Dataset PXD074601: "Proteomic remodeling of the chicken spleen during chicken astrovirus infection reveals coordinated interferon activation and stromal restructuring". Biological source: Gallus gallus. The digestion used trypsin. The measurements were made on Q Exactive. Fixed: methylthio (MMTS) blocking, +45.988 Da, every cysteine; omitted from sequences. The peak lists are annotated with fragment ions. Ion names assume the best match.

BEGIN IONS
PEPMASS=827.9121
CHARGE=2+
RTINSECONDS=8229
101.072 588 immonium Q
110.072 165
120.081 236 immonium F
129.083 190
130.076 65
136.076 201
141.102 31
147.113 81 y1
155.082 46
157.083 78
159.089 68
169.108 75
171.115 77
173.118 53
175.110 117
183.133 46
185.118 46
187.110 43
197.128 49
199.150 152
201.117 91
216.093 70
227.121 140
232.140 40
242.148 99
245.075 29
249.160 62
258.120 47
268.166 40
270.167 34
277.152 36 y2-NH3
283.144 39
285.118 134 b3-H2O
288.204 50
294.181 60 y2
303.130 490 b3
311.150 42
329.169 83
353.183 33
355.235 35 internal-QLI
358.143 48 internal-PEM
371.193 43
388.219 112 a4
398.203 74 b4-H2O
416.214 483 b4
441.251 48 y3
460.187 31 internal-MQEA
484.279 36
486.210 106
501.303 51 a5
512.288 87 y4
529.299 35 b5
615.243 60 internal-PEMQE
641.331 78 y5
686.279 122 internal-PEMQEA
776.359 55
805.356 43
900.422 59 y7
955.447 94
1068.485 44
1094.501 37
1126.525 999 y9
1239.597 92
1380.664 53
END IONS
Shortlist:
1. SSQLIPEMQEAFFK (very high, 99%)
Modified residues: none
Elemental formula: C75H115N17O23S
Intensity explained: 57%
Cleavages seen: 9 of 13
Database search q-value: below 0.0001
Source protein: DNA replication licensing factor MCM4 (MCM4, E1C2U4)
Protein positions: 288-301
Taxon: Gallus gallus
Order taken from the database: S1-Q3, P6-E7, M8-Q9